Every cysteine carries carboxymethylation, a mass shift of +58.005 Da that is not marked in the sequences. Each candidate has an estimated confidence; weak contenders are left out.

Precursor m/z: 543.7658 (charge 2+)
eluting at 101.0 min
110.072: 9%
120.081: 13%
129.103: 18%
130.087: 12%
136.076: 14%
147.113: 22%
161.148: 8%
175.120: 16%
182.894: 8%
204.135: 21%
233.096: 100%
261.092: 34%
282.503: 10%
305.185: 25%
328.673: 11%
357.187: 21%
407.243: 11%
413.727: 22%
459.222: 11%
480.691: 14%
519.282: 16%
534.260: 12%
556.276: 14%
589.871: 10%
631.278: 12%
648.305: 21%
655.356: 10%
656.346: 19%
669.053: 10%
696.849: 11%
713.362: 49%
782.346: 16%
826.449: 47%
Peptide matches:
* CVLGHVDTGK | high
Modifications: only the fixed ones
Calculated monoisotopic mass: 1085.5175 Da
Bonds covered: 7 of 9
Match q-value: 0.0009
Protein's organism: Homo sapiens
Observed mass: 1085.517 Da
Peptide ends: one end was not made by the enzyme
Order taken from the database: C1-V2, V6-D7
Assignments: a2+ = 233.096; y7+ = 713.362; y8+ = 826.449; b2+ = 261.092; y3+ = 305.185; y1+ = 147.113; y8++ = 413.727; y7++ = 357.187; y2+ = 204.135; y6+ = 656.346; y1-H2O+ = 129.103; y5+ = 519.282; b7+ = 782.346; y1-NH3+ = 130.087; y6++ = 328.673; internal VLGH = 407.243; Imm-H = 110.072

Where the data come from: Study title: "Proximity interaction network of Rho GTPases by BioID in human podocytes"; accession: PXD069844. The sample analysed here came from Homo sapiens. Experimental condition: material: immortalized podocytes, streptavidin pulldown. Enzyme used for proteolysis: trypsin. The instrument in this experiment was Orbitrap Fusion.